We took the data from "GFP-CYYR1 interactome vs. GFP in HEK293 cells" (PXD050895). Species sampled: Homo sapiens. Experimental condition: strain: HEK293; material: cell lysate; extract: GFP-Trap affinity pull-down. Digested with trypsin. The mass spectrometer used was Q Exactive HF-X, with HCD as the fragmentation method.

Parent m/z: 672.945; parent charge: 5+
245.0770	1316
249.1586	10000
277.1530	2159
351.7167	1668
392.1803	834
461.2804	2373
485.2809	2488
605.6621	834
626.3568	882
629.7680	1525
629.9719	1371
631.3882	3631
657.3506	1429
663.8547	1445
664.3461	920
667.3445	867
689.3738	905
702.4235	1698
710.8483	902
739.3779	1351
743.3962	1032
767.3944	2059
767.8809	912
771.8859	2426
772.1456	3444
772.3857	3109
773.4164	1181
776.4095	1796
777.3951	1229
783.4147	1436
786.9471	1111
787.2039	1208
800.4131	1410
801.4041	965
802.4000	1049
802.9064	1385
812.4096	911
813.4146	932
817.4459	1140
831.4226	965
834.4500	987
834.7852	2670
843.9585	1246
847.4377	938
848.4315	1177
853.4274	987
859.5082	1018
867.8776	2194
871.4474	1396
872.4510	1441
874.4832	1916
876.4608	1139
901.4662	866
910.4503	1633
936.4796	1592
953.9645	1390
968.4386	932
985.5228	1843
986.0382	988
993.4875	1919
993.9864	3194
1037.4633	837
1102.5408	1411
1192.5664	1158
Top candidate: YLDEDTIYHLQPSGRFVIGGPQGDAGLTGRK
Estimated confidence: good, 90%
Elemental formula: C149H230N42O47
Monoisotopic mass: 3359.6899 Da
Explained intensity: 32%
Bond coverage: 10 of 30
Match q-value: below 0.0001
Protein: S-adenosylmethionine synthase isoform type-2 (MAT2A, P31153)
Protein's organism: Homo sapiens
Precursor neutral mass: 3359.689 Da
Order not shown by the fragments: Y1-L2, E4-Y8, H9-Q11, P12-V17, I18-Q22, G26-L27, T28-K31
Annotated peaks: 249.1586 a2, 631.3882 y6, 461.2804 y4, 277.1530 b2, 874.4832 y9, 985.5228 y20++, 702.4235 y7, 351.7167 y7++, 663.8547 y14++, 783.4147 y23+++, 657.3506 y20+++, 800.4131 y8-NH3, 817.4459 y8, 392.1803 b3